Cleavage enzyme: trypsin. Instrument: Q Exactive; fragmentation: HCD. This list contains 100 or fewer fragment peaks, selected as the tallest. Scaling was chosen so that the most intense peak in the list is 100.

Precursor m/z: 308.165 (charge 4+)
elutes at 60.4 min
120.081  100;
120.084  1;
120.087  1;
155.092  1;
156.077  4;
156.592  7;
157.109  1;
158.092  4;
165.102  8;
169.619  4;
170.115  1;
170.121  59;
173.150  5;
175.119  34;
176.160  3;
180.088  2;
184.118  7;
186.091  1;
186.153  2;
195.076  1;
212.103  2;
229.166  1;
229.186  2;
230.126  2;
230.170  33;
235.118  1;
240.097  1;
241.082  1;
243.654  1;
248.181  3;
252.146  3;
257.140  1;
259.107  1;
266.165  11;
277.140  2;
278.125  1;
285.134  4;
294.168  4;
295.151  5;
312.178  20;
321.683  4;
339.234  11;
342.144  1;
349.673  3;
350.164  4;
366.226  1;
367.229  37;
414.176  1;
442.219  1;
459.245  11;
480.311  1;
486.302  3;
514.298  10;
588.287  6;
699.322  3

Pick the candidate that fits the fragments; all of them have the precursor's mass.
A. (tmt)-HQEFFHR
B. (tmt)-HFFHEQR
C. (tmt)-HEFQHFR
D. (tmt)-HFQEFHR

D
The counts of b and y ions that match are 7 for A, 4 for B, 5 for C and 10 for D.

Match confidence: 0.99
Matched peaks:
- Imm-F, 120.081
- y2^2+, 156.592
- y1-H2O, 157.109
- y1-NH3, 158.092
- y1, 175.119
- b1^2+, 184.118
- y3^2+, 230.126
- cleaved tag, 230.170
- int. FH-CO, 257.140
- int. FH, 285.134
- y2-H2O, 294.168
- y2-NH3, 295.151
- y2, 312.178
- b3^2+, 321.683
- a1, 339.234
- y5-H2O^2+, 349.673
- y5-NH3^2+, 350.164
- b1, 367.229
- int. EFH, 414.176
- y3-NH3, 442.219
- y3, 459.245
- a2, 486.302
- b2, 514.298
- y4, 588.287
- y5-NH3, 699.322